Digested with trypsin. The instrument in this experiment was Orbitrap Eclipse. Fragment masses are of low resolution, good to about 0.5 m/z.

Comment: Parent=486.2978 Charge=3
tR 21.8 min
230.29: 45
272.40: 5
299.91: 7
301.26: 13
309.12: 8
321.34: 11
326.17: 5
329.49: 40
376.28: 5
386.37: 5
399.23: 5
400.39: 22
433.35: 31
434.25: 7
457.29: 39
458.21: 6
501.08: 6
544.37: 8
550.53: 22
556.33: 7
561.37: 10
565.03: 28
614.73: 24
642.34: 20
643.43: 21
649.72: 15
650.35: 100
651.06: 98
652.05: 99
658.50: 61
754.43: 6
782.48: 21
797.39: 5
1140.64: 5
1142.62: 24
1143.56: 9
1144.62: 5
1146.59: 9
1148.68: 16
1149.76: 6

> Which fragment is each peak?
376.28: y(1) +K[TMT6plex]; 433.35: y(2) +G; 561.37: y(3) +Q; 658.50: y(4) +P; 501.08: y(6)++ +WR; 565.03: y(7)++ +Q; 457.29: b(2) +[TMT6plex]-VQ; 643.43: b(3) +W; 400.39: b(4)++ +R; 544.37: y(3)-NH3; 782.48: b(4)-NH3; 301.26: a(1); 434.25: y(2) isotope; 458.21: b(2) isotope

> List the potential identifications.
[TMT6plex]-VQWRPQGK[TMT6plex]
Assignment confidence: 90%
Competing matches: [TMT6plex]-SVGAVRSSVIPR 5%
More than one sequence is compatible with the scan.

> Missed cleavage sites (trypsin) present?
No missed sites.

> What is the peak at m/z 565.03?
Ion: y(7)++. m/z: 565.03. Corresponds to the last 7 residues (QWRPQGK), charge 2+.

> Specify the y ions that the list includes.
y1, y2, y3, y4, y6 and y7.